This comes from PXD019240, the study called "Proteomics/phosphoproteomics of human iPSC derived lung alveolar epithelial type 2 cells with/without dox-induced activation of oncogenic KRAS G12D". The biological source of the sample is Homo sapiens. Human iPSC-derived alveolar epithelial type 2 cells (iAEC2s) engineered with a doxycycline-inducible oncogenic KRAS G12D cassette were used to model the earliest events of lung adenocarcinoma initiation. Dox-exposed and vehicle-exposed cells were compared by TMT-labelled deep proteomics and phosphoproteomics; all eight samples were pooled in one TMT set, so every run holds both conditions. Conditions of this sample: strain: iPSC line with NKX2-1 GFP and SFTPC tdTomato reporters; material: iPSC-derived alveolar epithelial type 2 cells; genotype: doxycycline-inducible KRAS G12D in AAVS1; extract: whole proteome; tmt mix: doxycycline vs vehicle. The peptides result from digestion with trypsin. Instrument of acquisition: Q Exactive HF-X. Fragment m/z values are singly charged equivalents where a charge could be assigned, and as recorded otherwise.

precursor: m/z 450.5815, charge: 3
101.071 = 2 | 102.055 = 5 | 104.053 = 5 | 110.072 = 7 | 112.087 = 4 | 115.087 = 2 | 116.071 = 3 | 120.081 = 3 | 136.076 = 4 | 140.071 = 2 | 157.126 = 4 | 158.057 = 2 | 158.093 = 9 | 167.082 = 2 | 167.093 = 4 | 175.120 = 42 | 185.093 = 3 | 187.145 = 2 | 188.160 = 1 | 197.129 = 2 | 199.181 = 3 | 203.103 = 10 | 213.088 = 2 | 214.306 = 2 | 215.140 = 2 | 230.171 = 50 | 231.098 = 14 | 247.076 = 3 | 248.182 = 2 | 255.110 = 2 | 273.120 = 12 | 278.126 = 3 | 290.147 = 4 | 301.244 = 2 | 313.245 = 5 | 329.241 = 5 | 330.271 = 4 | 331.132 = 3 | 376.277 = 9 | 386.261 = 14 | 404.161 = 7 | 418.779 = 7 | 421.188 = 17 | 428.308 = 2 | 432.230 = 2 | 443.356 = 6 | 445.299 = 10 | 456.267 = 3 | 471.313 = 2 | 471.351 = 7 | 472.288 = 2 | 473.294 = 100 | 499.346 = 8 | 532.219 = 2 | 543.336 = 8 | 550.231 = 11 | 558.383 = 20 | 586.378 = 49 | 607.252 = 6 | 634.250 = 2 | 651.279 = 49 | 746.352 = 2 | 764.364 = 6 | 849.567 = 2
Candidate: DK(tmt)LITEMDR
Certainty: near certain, 99%
Alternative assignments: -
Modified residues: a TMT 6/10/11-plex tag on K2; Chemical formula: C54[13C]4H101N14[15N]O19S; Explained intensity: 77%; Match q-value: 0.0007; Taxon: Homo sapiens; Measured neutral mass: 1348.723 Da; Order not fixed by the main ion series: D1-K2
Explained peaks:
101.071 = 2 = none | 102.055 = 5 = imm. E | 104.053 = 5 = imm. M | 110.072 = 7 = none | 112.087 = 4 = imm. R-NH3 | 115.087 = 2 = none | 116.071 = 3 = none | 120.081 = 3 = none | 136.076 = 4 = none | 140.071 = 2 = none | 157.126 = 4 = none | 158.057 = 2 = none | 158.093 = 9 = y1-NH3 | 167.082 = 2 = none | 167.093 = 4 = none | 175.120 = 42 = y1 | 185.093 = 3 = none | 187.145 = 2 = internal IT-CO | 188.160 = 1 = none | 197.129 = 2 = internal IT-H2O | 199.181 = 3 = none | 203.103 = 10 = internal TE-CO | 213.088 = 2 = internal TE-H2O | 214.306 = 2 = none | 215.140 = 2 = internal IT | 230.171 = 50 = intact tag | 231.098 = 14 = internal TE | 247.076 = 3 = internal MD | 248.182 = 2 = none | 255.110 = 2 = none | 273.120 = 12 = y2-NH3 | 278.126 = 3 = none | 290.147 = 4 = y2 | 301.244 = 2 = none | 313.245 = 5 = none | 329.241 = 5 = none | 330.271 = 4 = none | 331.132 = 3 = none | 376.277 = 9 = none | 386.261 = 14 = none | 404.161 = 7 = y3-NH3 | 418.779 = 7 = none | 421.188 = 17 = y3 | 428.308 = 2 = none | 432.230 = 2 = none | 443.356 = 6 = internal K(tmt)L-CO | 445.299 = 10 = a2 | 456.267 = 3 = b2-NH3 | 471.313 = 2 = none | 471.351 = 7 = internal K(tmt)L | 472.288 = 2 = none | 473.294 = 100 = b2 | 499.346 = 8 = none | 532.219 = 2 = y4-H2O | 543.336 = 8 = none | 550.231 = 11 = y4 | 558.383 = 20 = a3 | 586.378 = 49 = b3 | 607.252 = 6 = none | 634.250 = 2 = y5-NH3 | 651.279 = 49 = y5 | 746.352 = 2 = y6-H2O | 764.364 = 6 = y6 | 849.567 = 2 = none